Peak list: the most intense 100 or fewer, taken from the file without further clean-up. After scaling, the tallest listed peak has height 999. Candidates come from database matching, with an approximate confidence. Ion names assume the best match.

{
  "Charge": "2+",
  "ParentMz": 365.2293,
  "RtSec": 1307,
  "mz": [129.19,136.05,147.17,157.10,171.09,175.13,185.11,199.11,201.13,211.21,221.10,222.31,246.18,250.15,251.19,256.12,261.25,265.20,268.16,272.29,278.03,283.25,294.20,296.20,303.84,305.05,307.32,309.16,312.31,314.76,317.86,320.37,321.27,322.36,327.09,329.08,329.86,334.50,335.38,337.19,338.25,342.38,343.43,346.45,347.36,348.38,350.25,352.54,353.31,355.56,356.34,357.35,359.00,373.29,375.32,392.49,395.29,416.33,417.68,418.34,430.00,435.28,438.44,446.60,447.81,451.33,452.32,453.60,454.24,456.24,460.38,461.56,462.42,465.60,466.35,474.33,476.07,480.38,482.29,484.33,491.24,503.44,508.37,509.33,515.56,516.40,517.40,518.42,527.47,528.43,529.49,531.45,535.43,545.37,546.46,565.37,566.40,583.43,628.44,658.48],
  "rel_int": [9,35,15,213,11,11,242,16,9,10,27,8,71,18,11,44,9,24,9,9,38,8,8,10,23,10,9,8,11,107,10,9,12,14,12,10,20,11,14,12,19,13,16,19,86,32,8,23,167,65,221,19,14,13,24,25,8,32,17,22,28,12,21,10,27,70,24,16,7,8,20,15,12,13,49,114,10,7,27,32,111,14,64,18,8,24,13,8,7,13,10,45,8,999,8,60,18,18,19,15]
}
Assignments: 246.18 (y2), 375.32 (y3), 474.33 (y4), 545.37 (y5), 329.86 (y6(2+)), 185.11 (b2), 256.12 (b3), 484.33 (b5), 466.35 (b5-18), 565.37 (b6-18), 157.10 (a2), 356.34 (precursor-18(2+)), 546.46 (y5 M+1), 566.40 (b6-18 M+1)
Candidate sequences:
* ALAVEVK (confidence 99%)
Modifications: none; Theoretical neutral mass: 728.4432 Da; Error: +1.1 ppm; Intensity explained: 53%; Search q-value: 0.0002; Neutral mass: 728.444 Da; Order taken from the database: V6-K7

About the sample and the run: Recorded for this sample: run type: fraction series; organism: Methanosaeta and Candidatus Velamenicoccus archaeovorus (enrichment culture); material: cells; medium: methanogenic medium with limonene as carbon source; extract: 10 000 S pellet (10kS cells); fraction: gel slice 02. The sample was digested using trypsin. For these measurements the instrument was LTQ Orbitrap Velos and fragmentation was done by CID. Fragment m/z values are accurate only to about 0.5.